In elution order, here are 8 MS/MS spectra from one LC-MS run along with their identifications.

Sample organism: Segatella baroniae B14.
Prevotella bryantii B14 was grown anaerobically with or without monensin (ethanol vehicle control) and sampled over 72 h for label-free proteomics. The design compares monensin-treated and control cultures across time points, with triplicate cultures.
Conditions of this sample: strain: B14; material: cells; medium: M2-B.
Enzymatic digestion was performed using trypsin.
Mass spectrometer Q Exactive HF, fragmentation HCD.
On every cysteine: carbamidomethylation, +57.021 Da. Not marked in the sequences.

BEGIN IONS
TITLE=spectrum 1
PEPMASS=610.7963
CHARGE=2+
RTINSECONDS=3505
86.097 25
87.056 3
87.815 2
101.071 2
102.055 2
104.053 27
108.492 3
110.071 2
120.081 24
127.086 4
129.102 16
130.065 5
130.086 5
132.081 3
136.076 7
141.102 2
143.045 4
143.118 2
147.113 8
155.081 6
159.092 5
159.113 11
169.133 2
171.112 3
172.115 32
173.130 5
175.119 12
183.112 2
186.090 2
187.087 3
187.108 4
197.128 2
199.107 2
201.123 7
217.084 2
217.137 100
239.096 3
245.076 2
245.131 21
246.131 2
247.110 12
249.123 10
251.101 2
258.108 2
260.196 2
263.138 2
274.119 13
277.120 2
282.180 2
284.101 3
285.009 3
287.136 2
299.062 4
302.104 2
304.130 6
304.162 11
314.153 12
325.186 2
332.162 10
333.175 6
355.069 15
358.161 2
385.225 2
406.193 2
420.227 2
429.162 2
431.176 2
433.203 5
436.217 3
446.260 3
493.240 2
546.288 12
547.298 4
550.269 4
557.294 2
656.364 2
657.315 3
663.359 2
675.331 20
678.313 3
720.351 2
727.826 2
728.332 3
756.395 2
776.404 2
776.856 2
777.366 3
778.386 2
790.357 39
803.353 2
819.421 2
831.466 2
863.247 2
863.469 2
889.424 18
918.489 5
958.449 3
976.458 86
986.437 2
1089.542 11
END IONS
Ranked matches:
  MLSVDELEER (0.99)
Peak assignments:
- 175.119: y1
- 304.162: y2
- 433.203: y3
- 546.288: y4
- 675.331: y5
- 790.357: y6
- 889.424: y7
- 976.458: y8
- 1089.542: y9
- 245.131: b2
- 332.162: b3
- 287.136: y2-17
- 657.315: y5-18
- 958.449: y8-18
- 314.153: b3-18
- 217.137: a2
- 159.113: internal-SV-28
- 173.130: internal-LS-28
- 183.112: internal-LS-18
- 187.108: internal-SV
- 201.123: internal-LS
- 245.076: internal-DE
- 358.161: internal-DEL
- 431.176: internal-SVDE
- 86.097: imm(L/I)
- 102.055: imm(E)
- 104.053: imm(M)

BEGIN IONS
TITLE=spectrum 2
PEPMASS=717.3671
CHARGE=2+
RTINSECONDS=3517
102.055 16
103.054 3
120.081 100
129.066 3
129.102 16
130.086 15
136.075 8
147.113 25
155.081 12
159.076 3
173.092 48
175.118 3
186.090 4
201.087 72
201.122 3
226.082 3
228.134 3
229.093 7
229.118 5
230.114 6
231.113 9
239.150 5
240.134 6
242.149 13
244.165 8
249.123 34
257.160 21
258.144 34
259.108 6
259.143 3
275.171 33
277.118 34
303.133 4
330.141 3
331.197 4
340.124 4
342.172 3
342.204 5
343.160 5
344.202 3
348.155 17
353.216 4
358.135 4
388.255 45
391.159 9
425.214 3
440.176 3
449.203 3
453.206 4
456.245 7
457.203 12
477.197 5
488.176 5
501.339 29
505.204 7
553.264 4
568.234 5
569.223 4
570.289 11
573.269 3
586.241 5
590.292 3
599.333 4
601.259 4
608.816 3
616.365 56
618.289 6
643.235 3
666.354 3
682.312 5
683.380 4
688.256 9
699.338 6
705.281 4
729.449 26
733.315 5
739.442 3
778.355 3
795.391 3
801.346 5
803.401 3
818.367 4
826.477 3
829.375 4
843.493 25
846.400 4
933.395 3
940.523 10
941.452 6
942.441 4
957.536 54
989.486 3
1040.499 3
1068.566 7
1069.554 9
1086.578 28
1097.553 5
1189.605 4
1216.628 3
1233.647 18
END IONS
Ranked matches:
  AEFENNIDIIQK (0.99)
Peak assignments:
- 147.113: y1
- 275.171: y2
- 388.255: y3
- 501.339: y4
- 616.365: y5
- 729.449: y6
- 843.493: y7
- 957.536: y8
- 1086.578: y9
- 1233.647: y10
- 201.087: b2
- 348.155: b3
- 477.197: b4
- 705.281: b6
- 818.367: b7
- 933.395: b8
- 129.102: y1-18
- 130.086: y1-17
- 257.160: y2-18
- 258.144: y2-17
- 1068.566: y9-18
- 1069.554: y9-17
- 1216.628: y10-17
- 608.816: y10-17^2
- 330.141: b3-18
- 688.256: b6-17
- 801.346: b7-17
- 173.092: a2
- 449.203: a4
- 201.122: internal-ID-28
- 228.134: internal-NI
- 229.093: internal-NN
- 229.118: internal-ID
- 242.149: internal-IQ
- 249.123: internal-EF-28
- 259.108: internal-EF-18
- 277.118: internal-EF
- 340.124: internal-ENN-18
- 342.204: internal-IDI
- 343.160: internal-NID
- 358.135: internal-ENN
- 391.159: internal-FEN
- 456.245: internal-NIDI
- 457.203: internal-NNID
- 505.204: internal-FENN
- 102.055: imm(E)
- 120.081: imm(F)

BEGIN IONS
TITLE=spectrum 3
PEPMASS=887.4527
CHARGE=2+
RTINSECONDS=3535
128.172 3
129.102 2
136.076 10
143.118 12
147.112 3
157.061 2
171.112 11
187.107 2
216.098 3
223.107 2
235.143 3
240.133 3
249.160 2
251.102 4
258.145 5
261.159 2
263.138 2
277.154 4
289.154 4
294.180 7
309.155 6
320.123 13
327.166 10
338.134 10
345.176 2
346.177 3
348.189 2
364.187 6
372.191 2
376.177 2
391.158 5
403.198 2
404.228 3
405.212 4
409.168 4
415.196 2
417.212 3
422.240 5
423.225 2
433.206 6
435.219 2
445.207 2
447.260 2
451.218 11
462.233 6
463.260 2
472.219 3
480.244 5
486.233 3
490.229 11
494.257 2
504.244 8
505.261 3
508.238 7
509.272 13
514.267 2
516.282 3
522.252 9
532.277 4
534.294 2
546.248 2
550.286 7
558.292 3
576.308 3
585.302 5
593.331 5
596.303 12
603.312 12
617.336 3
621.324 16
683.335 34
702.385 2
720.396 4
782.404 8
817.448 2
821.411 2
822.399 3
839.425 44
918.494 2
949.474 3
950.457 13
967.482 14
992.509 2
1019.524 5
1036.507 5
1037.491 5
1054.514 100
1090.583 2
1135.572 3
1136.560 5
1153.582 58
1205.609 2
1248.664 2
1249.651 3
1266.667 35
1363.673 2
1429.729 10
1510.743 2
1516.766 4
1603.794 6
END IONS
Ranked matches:
  AVSSYLVSQGVSSSQFK (0.99)
Peak assignments:
- 147.112: y1
- 294.180: y2
- 422.240: y3
- 509.272: y4
- 596.303: y5
- 683.335: y6
- 782.404: y7
- 839.425: y8
- 967.482: y9
- 1054.514: y10
- 1153.582: y11
- 1266.667: y12
- 1429.729: y13
- 1516.766: y14
- 1603.794: y15
- 171.112: b2
- 258.145: b3
- 345.176: b4
- 508.238: b5
- 621.324: b6
- 720.396: b7
- 992.509: b10
- 129.102: y1-18
- 277.154: y2-17
- 404.228: y3-18
- 405.212: y3-17
- 821.411: y8-18
- 822.399: y8-17
- 949.474: y9-18
- 950.457: y9-17
- 1036.507: y10-18
- 1037.491: y10-17
- 1135.572: y11-18
- 1136.560: y11-17
- 1248.664: y12-18
- 1249.651: y12-17
- 240.133: b3-18
- 327.166: b4-18
- 490.229: b5-18
- 603.312: b6-18
- 702.385: b7-18
- 143.118: a2
- 480.244: a5
- 593.331: a6
- 187.107: internal-VS
- 216.098: internal-SQ
- 223.107: internal-SY-28
- 251.102: internal-SY
- 320.123: internal-SSY-18
- 338.134: internal-SSY
- 346.177: internal-SYL-18
- 364.187: internal-SYL
- 451.218: internal-SSYL
- 136.076: imm(Y)

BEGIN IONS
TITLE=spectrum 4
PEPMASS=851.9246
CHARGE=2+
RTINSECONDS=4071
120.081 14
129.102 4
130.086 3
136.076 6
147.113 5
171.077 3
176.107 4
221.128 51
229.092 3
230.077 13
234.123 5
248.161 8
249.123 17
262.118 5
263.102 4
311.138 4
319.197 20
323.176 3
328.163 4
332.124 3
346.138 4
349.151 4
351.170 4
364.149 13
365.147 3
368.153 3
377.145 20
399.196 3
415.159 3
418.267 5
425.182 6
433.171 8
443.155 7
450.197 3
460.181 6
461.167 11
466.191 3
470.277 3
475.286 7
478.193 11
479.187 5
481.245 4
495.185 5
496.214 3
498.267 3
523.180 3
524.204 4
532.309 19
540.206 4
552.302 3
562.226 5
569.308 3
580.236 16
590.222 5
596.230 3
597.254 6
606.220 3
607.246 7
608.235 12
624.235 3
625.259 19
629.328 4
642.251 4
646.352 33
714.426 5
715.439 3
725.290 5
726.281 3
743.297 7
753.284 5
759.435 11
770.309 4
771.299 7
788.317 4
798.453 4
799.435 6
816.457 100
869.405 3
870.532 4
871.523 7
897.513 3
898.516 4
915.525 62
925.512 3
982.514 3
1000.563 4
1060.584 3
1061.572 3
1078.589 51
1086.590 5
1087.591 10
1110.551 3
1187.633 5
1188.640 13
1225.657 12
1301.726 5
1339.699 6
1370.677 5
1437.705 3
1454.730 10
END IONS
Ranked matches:
  TFDNFYVGINGGVATK (0.99)
Peak assignments:
- 147.113: y1
- 248.161: y2
- 319.197: y3
- 418.267: y4
- 475.286: y5
- 532.309: y6
- 646.352: y7
- 759.435: y8
- 816.457: y9
- 915.525: y10
- 1078.589: y11
- 1225.657: y12
- 1339.699: y13
- 1454.730: y14
- 249.123: b2
- 364.149: b3
- 478.193: b4
- 625.259: b5
- 788.317: b6
- 129.102: y1-18
- 130.086: y1-17
- 629.328: y7-17
- 798.453: y9-18
- 799.435: y9-17
- 897.513: y10-18
- 1060.584: y11-18
- 346.138: b3-18
- 460.181: b4-18
- 461.167: b4-17
- 607.246: b5-18
- 608.235: b5-17
- 770.309: b6-18
- 771.299: b6-17
- 221.128: a2
- 450.197: a4
- 229.092: internal-NGG
- 230.077: internal-DN
- 234.123: internal-NF-28
- 262.118: internal-NF
- 263.102: internal-FD
- 311.138: internal-FY
- 328.163: internal-NGGV
- 377.145: internal-FDN
- 425.182: internal-NFY
- 540.206: internal-DNFY
- 120.081: imm(F)
- 136.076: imm(Y)
- 898.516: y10-18 iso1

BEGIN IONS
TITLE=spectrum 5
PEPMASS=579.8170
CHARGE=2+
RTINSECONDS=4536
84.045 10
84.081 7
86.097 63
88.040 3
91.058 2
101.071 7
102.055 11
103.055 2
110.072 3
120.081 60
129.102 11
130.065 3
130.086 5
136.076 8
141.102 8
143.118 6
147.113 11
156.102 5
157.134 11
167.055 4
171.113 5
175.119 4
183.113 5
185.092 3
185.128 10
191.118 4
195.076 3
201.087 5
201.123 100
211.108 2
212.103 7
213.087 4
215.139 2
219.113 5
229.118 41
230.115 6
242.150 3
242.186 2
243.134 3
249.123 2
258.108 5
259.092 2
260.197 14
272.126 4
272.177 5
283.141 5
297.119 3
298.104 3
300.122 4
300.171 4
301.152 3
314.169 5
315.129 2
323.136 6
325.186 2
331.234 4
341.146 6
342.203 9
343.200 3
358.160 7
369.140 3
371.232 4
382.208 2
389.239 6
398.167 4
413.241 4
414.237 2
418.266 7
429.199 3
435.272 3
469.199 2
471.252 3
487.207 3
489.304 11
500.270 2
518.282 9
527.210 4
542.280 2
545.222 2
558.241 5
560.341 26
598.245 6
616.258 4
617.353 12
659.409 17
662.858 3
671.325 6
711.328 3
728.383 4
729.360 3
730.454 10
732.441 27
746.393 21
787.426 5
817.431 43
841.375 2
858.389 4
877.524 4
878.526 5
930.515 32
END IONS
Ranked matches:
  DILAEVEELK (0.99)
Peak assignments:
- 147.113: y1
- 260.197: y2
- 389.239: y3
- 518.282: y4
- 617.353: y5
- 746.393: y6
- 817.431: y7
- 930.515: y8
- 229.118: b2
- 342.203: b3
- 413.241: b4
- 542.280: b5
- 129.102: y1-18
- 130.086: y1-17
- 242.186: y2-18
- 371.232: y3-18
- 500.270: y4-18
- 300.171: y5-18^2
- 728.383: y6-18
- 729.360: y6-17
- 211.108: b2-18
- 88.040: a1
- 201.123: a2
- 157.134: internal-LA-28
- 185.128: internal-LA
- 201.087: internal-AE
- 215.139: internal-EL-28
- 243.134: internal-EL
- 259.092: internal-EE
- 314.169: internal-LAE
- 358.160: internal-EVE
- 429.199: internal-AEVE
- 487.207: internal-EVEE
- 84.045: imm(E-18)
- 84.081: imm(K-17)
- 86.097: imm(L/I)
- 102.055: imm(E)
Probably mixed in: ETQGEALEFAVAASALK, 3+, precursor 578.97. Ions: y3 331.234, y4 418.266, y5 489.304, b5 545.222, y6 560.341, b6 616.258, y7 659.409, b8 858.389

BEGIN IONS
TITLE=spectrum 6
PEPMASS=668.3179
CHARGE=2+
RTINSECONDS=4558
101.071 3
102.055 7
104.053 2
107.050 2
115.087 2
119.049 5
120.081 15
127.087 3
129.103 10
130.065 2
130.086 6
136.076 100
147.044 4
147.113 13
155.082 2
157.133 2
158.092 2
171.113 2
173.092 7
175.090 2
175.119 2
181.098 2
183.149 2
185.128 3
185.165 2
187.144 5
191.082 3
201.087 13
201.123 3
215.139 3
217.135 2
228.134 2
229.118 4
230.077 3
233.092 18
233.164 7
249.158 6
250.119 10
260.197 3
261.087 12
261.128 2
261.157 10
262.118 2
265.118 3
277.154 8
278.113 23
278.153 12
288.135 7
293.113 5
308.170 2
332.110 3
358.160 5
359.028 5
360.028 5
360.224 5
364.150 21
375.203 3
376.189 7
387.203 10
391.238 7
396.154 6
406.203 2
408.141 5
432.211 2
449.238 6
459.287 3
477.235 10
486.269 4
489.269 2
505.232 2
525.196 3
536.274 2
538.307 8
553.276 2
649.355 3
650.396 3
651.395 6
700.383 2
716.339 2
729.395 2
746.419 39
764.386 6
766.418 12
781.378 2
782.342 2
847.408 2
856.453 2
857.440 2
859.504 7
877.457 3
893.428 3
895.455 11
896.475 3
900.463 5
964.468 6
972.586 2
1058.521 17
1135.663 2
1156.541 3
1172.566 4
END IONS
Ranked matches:
  YNYEDLFIMK (0.99)
Peak assignments:
- 147.113: y1
- 278.153: y2
- 391.238: y3
- 538.307: y4
- 651.395: y5
- 766.418: y6
- 895.455: y7
- 1058.521: y8
- 1172.566: y9
- 278.113: b2
- 129.103: y1-18
- 130.086: y1-17
- 261.128: y2-17
- 375.203: y6-17^2
- 877.457: y7-18
- 261.087: b2-17
- 250.119: a2
- 201.123: internal-DL-28
- 229.118: internal-DL
- 233.164: internal-LF-28
- 261.157: internal-LF
- 265.118: internal-YE-28
- 293.113: internal-YE
- 358.160: internal-EDL
- 376.189: internal-DLF
- 408.141: internal-YED
- 489.269: internal-DLFI
- 505.232: internal-EDLF
- 102.055: imm(E)
- 104.053: imm(M)
- 120.081: imm(F)
- 136.076: imm(Y)

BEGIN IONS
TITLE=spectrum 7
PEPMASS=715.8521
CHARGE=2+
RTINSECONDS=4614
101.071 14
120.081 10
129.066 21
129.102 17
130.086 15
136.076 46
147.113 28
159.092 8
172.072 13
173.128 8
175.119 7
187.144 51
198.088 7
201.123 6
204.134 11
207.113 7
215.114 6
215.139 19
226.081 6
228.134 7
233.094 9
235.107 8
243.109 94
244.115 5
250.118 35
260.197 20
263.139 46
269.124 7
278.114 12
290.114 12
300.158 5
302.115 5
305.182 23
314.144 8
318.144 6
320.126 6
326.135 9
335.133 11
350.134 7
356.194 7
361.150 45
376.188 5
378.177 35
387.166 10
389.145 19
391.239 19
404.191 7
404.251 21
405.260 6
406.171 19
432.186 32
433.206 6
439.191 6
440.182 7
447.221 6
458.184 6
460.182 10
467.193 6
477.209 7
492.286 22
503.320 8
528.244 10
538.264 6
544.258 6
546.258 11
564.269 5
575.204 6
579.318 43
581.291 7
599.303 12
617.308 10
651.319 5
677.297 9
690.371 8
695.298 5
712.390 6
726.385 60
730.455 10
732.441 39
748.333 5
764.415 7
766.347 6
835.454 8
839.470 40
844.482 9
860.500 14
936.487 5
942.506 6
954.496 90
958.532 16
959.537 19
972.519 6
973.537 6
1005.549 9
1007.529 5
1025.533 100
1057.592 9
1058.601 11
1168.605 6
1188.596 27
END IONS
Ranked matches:
  AGNYADLFSTMIK (0.99)
Peak assignments:
- 147.113: y1
- 260.197: y2
- 391.239: y3
- 492.286: y4
- 579.318: y5
- 726.385: y6
- 839.470: y7
- 954.496: y8
- 1025.533: y9
- 1188.596: y10
- 129.066: b2
- 243.109: b3
- 406.171: b4
- 477.209: b5
- 129.102: y1-18
- 130.086: y1-17
- 936.487: y8-18
- 1007.529: y9-18
- 226.081: b3-17
- 389.145: b4-17
- 460.182: b5-17
- 575.204: b6-17
- 101.071: a2
- 215.114: a3
- 378.177: a4
- 172.072: internal-GN
- 207.113: internal-YA-28
- 233.094: internal-TM
- 235.107: internal-YA
- 250.118: internal-NY-28
- 278.114: internal-NY
- 300.158: internal-ADL
- 302.115: internal-STM-18
- 320.126: internal-STM
- 335.133: internal-GNY
- 350.134: internal-YAD
- 376.188: internal-DLF
- 447.221: internal-ADLF
- 467.193: internal-FSTM
- 120.081: imm(F)
- 136.076: imm(Y)

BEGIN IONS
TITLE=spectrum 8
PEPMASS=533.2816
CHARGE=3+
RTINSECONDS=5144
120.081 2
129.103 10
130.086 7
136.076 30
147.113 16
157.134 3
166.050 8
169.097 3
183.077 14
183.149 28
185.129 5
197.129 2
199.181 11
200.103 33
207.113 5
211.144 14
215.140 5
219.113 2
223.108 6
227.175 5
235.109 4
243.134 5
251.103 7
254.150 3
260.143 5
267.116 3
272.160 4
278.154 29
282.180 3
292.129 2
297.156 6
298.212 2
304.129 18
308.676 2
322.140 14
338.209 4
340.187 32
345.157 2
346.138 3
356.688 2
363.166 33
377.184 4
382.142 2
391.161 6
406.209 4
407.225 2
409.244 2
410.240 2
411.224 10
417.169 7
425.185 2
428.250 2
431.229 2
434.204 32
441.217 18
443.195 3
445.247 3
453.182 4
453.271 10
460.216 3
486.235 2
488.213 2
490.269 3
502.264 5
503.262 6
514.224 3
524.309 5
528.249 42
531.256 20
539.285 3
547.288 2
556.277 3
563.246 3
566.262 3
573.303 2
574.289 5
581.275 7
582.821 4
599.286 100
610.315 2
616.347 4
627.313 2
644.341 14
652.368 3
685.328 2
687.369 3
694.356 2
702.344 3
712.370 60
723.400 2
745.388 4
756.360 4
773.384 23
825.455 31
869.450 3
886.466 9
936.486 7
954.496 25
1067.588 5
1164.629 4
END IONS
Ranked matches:
  AQYAPIELIASYMK (0.99)
Peak assignments:
- 147.113: y1
- 278.154: y2
- 441.217: y3
- 528.249: y4
- 599.286: y5
- 712.370: y6
- 356.688: y6^2
- 825.455: y7
- 954.496: y8
- 1067.588: y9
- 1164.629: y10
- 582.821: y10^2
- 200.103: b2
- 363.166: b3
- 434.204: b4
- 531.256: b5
- 644.341: b6
- 773.384: b7
- 886.466: b8
- 129.103: y1-18
- 130.086: y1-17
- 260.143: y2-18
- 581.275: y5-18
- 694.356: y6-18
- 936.486: y8-18
- 183.077: b2-17
- 345.157: b3-18
- 346.138: b3-17
- 627.313: b6-17
- 756.360: b7-17
- 406.209: a4
- 503.262: a5
- 616.347: a6
- 745.388: a7
- 157.134: internal-IA-28
- 169.097: internal-AP
- 183.149: internal-PI-28
- 185.129: internal-IA
- 199.181: internal-LI-28
- 207.113: internal-YA-28
- 211.144: internal-PI
- 215.140: internal-IE-28
- 223.108: internal-SY-28
- 227.175: internal-LI
- 235.109: internal-YA
- 243.134: internal-IE
- 251.103: internal-SY
- 254.150: internal-IAS-18
- 272.160: internal-IAS
- 282.180: internal-API
- 292.129: internal-QY
- 298.212: internal-LIA
- 304.129: internal-ASY-18
- 322.140: internal-ASY
- 340.187: internal-PIE
- 382.142: internal-SYM
- 411.224: internal-APIE
- 445.247: internal-YAPI
- 453.182: internal-ASYM
- 453.271: internal-PIEL
- 460.216: internal-QYAP
- 136.076: imm(Y)